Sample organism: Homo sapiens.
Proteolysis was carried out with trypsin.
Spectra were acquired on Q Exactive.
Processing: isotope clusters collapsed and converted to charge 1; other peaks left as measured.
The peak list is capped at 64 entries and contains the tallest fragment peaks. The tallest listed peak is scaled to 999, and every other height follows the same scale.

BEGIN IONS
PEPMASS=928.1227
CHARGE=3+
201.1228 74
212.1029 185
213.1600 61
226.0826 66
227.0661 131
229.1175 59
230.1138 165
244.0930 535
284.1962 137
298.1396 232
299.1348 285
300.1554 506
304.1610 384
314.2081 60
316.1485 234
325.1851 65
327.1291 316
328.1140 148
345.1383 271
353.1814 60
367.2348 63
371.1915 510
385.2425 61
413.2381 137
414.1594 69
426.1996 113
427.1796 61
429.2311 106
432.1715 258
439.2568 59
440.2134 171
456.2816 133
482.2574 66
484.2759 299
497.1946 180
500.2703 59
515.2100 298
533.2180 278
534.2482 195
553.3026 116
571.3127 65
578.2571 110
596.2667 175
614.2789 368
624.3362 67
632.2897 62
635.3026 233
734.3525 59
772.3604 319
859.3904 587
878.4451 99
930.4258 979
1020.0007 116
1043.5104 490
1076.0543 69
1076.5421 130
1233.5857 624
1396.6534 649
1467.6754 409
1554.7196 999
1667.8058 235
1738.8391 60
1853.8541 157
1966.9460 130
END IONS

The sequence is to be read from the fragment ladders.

The precursor sits at m/z 928.1227 with charge 3+, so the neutral mass is 2781.346 Da.

Take water plus a proton (19.018) as the start and read the y series from the C-terminus:
y2 304.1610: +285.1432 = a gap (could be E + R, or V + W, in either order)
y4 534.2482: +230.0872 = a gap (could be E + T, in either order)
y5 635.3026: +101.0544 = T
y6 772.3604: +137.0578 = H
y7 859.3904: +87.0300 = S
y8 930.4258: +71.0354 = A
y9 1043.5104: +113.0846 = L/I
y10 1233.5857: +190.0753 = W(+3.99)
y11 1396.6534: +163.0677 = Y
y12 1467.6754: +71.0220 = A
y13 1554.7196: +87.0442 = S
y14 1667.8058: +113.0862 = L/I
y15 1738.8391: +71.0333 = A
y16 1853.8541: +115.0150 = D
y17 1966.9460: +113.0919 = L/I
Whole peptide (MH+) minus the last y ion: 815.41 = an open gap

b series, reading in from the N-terminus, initial value a proton (1.007):
b ion 432.1715: +431.1642 = an open gap
b ion 533.2180: +101.0465 = T
b ion 632.2897: +99.0717 = V

Between the cleavages of b 632.2897 and y 1966.9460, by the precursor mass: 184.13 = a gap (could be A + L/I, in either order)

Putting the steps together: (431.1642 Da)TV(184.13 Da)LDALSAYW[+3.9949]LASHT(230.0872 Da)(285.1432 Da). This is not a full sequence. Read L as L or I.

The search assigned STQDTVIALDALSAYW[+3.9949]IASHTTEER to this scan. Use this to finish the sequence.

- STQD: calculated 431.165, observed 431.1642
- IA: calculated 184.121, observed 184.13
- TE: calculated 230.090, observed 230.0872
- ER: calculated 285.144, observed 285.1432
Whole peptide: calculated 2781.346 Da, measured 2781.346.

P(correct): 0.90
Annotated peaks: 201.1228: int(TV) | 212.1029: int(TQ-H2O) | 213.1600: int(VI) | 229.1175: int(LD) | 230.1138: int(TQ) | 244.0930: int(QD) | 284.1962: int(VIA) | 298.1396: int(DTV-H2O) | 299.1348: b3-H2O | 300.1554: int(ALD) | 304.1610: y2 | 314.2081: int(TVI) | 316.1485: int(DTV) | 327.1291: int(TQD-H2O) | 345.1383: int(TQD) | 371.1915: int(ALDA) | 385.2425: int(TVIA) | 413.2381: int(IALD) | 414.1594: b4-H2O | 429.2311: int(DTVI) | 432.1715: b4 | 515.2100: b5-H2O | 533.2180: b5 | 534.2482: y4 | 614.2789: b6-H2O | 632.2897: b6 | 635.3026: y5 | 734.3525: y12^2 | 772.3604: y6 | 859.3904: y7 | 930.4258: y8 | 1043.5104: y9 | 1076.0543: y19^2 | 1233.5857: y10 | 1396.6534: y11 | 1467.6754: y12 | 1554.7196: y13 | 1667.8058: y14 | 1738.8391: y15 | 1853.8541: y16 | 1966.9460: y17